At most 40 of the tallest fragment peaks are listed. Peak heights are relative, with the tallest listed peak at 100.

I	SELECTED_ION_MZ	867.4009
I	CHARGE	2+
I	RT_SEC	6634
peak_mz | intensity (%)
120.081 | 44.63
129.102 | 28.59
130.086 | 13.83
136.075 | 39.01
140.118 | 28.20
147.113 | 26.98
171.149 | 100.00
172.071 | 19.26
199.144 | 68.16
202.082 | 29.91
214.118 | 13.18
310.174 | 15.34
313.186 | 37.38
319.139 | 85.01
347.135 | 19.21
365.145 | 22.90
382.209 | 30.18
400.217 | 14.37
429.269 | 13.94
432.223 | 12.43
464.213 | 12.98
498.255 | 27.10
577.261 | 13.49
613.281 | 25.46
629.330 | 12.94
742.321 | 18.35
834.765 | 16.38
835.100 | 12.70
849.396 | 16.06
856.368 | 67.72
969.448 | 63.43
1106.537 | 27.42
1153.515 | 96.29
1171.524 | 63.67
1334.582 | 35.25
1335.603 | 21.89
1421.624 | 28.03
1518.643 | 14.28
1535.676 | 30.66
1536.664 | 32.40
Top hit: VVNSYW(ox)LNEDSTYK, probability 90%
Molecular formula: C78H112N18O27
Ion assignments:
y1-H2O	129.10
y1-NH3	130.09
imm Y	136.08
y1	147.11
a2	171.15
b2	199.14
int(NS)	202.08
int(VN)	214.12
y2	310.17
b3	313.19
int(NSY-H2O)	347.14
int(NSY)	365.15
b4-H2O	382.21
b4	400.22
int(VNSY)	464.21
y4	498.26
y9-H2O^2	577.26
y5	613.28
y6	742.32
y7	856.37
y8	969.45
y9-H2O	1153.52
y9	1171.52
y10	1334.58
y11	1421.62
y12-NH3	1518.64
y12	1535.68

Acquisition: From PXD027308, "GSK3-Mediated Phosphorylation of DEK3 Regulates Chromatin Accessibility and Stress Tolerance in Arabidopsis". organism=Arabidopsis thaliana. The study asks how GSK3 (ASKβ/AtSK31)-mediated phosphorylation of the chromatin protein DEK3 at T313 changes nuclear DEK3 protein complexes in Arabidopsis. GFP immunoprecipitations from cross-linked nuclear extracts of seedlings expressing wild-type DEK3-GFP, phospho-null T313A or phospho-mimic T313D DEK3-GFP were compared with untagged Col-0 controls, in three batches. Conditions of this sample: material: seedling nuclei; time: 10 days old; genotype: DEK3-GFP wild type; treatment: GFP immunoprecipitation; extract: anti-GFP pull-down of cross-linked nuclear extract. Enzyme: trypsin. Mass spectrometer Q Exactive, fragmentation HCD.